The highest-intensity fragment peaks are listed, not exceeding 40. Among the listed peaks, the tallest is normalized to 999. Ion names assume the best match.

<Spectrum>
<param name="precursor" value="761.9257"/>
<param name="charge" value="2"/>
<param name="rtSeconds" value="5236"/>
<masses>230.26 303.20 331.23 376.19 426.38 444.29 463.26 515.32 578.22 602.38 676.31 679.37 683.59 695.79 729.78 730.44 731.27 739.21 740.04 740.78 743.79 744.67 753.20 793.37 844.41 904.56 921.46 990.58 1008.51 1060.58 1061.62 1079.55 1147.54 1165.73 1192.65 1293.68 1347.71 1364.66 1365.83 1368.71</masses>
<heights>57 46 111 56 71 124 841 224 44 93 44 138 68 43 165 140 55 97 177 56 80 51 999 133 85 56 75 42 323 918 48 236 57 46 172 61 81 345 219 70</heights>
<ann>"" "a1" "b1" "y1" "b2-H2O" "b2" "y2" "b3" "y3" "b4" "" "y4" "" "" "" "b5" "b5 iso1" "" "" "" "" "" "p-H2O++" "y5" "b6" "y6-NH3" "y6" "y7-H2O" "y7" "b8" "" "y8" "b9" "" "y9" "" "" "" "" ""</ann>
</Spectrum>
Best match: (tmt)-TLASQNTDSK(tmt) [near certain, 99%]
Modifications: a TMT 6/10/11-plex tag on the N-terminus and a TMT 6/10/11-plex tag on K10
Monoisotopic mass: 1521.8404 Da
Error: -2.4 ppm
Explained intensity: 75%
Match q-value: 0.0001
From protein: 5'-nucleotidase domain-containing protein 1 (Nt5dc1, A0A9K3Y748)
Position in protein: 448-457
Neutral mass: 1521.837 Da
Peptide ends: one end was not made by the enzyme

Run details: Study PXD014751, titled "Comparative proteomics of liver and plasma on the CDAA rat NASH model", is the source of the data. Source species: Rattus norvegicus. The peptides come from proteins digested with trypsin. These are CID spectra acquired on Orbitrap Fusion Lumos. Fragment m/z values are accurate only to about 0.5.